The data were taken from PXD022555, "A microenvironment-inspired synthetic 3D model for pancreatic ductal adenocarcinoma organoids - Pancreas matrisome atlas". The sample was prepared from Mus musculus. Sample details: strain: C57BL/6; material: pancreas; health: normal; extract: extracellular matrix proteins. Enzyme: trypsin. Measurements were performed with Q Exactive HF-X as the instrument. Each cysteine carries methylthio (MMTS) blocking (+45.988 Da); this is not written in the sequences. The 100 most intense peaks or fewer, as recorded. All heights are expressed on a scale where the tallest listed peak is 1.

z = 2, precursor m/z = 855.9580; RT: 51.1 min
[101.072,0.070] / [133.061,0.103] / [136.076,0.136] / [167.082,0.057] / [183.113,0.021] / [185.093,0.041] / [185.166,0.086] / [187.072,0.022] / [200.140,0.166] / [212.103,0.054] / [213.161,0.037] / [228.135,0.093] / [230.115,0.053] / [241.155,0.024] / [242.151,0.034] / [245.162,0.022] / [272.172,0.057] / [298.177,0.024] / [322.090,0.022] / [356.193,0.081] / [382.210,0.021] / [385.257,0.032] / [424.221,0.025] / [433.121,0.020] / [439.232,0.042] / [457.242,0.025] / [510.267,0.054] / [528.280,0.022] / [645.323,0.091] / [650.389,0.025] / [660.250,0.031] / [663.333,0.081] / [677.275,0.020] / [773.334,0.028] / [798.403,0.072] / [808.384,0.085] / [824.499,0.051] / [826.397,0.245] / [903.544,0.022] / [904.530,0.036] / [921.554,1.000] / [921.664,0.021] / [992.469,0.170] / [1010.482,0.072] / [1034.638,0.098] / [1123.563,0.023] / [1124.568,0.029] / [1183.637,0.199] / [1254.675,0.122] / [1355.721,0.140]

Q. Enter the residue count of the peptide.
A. 16 amino acid residues.

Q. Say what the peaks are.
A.
272.17: y2 +PR
385.26: y3 +L
824.50: y8
921.55: y9 +P
1034.64: y10 +L
1183.64: y11 +C
1254.68: y12 +A
1355.72: y13 +T
228.14: b2 +NI
356.19: b3 +Q
457.24: b4 +T
528.28: b5 +A
677.28: b6 +C
903.54: y9-H2O
904.53: y9-NH3
439.23: b4-H2O
510.27: b5-H2O
660.25: b6-NH3
773.33: b7-NH3
200.14: a2
212.10: int(QT-H2O)
230.12: int(QT)
242.15: int(IQ)
322.09: int(TAC)
424.22: int(PPAGT)
101.07: imm Q

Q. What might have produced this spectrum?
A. NIQTACLPPAGTILPR
Posterior probability: 99%
Competing matches: n/a

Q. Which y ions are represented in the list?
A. y2, y3, y8, y9, y10, y11, y12 and y13.

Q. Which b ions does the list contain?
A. b2, b3, b4, b5 and b6.

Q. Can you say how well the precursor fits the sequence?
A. Theoretical m/z 855.9551; mass error +3.4 ppm.